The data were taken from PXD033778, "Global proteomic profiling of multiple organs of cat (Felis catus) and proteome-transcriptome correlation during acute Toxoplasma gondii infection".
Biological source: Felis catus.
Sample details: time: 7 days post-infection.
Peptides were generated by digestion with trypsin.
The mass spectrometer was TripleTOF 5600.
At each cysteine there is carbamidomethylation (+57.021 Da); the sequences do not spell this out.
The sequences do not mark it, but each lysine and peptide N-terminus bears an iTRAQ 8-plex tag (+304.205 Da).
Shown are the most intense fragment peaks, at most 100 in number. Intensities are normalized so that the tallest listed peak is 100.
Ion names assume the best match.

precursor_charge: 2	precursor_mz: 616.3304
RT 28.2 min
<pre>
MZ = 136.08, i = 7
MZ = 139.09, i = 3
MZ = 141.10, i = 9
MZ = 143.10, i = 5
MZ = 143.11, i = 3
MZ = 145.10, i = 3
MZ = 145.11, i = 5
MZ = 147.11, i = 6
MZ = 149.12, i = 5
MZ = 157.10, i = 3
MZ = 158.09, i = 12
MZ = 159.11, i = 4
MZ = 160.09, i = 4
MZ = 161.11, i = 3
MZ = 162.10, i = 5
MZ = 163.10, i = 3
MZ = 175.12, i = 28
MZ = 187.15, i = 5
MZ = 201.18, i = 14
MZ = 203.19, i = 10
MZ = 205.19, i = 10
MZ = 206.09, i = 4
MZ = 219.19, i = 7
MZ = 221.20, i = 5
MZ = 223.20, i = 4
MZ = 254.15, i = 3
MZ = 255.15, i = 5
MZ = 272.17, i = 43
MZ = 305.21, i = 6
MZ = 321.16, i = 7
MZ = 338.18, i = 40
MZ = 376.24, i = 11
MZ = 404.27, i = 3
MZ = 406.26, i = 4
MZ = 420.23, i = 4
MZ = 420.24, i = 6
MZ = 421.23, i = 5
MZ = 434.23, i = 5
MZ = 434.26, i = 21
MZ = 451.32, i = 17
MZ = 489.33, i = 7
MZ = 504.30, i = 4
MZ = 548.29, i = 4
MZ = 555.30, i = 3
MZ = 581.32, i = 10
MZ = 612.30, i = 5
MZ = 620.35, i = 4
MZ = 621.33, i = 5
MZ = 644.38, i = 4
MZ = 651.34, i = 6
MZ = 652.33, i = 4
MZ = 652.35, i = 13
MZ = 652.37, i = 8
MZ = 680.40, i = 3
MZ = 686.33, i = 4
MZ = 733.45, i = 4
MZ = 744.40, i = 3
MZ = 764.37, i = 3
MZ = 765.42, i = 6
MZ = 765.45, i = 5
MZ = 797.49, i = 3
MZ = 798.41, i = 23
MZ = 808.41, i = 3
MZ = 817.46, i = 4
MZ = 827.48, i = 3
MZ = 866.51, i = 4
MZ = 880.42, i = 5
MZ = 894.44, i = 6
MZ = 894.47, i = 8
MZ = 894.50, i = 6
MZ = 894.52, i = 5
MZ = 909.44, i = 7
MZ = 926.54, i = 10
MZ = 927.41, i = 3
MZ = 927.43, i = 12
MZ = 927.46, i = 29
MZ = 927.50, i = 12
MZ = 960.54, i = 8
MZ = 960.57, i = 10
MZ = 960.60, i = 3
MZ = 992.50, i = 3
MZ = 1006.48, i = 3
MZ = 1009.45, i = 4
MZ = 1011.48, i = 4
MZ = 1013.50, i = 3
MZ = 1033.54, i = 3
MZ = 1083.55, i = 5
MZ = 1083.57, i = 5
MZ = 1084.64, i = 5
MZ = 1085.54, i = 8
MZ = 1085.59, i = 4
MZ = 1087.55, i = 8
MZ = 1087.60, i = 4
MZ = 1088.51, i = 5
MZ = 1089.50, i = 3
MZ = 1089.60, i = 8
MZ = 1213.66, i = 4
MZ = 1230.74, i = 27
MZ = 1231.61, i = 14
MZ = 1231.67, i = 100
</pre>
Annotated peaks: y1 at 175.12, y2 at 338.18, y5 at 651.34, y6 at 798.41, b1 at 434.26, b2 at 581.32, b3 at 652.35, b4 at 765.45, b5 at 894.50, y1-NH3 at 158.09, y2-NH3 at 321.16, a1 at 406.26, precursor at 1231.67, Y immonium at 136.08
Candidate peptides:
#1 EFALEYR (98%)
Molecular formula: C50[13C]7H86N13[15N]O16
Precursor mass error: -7.2 ppm
Intensity explained: 34%
Bond coverage: 6 of 6
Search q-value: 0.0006
Observed mass: 1230.646 Da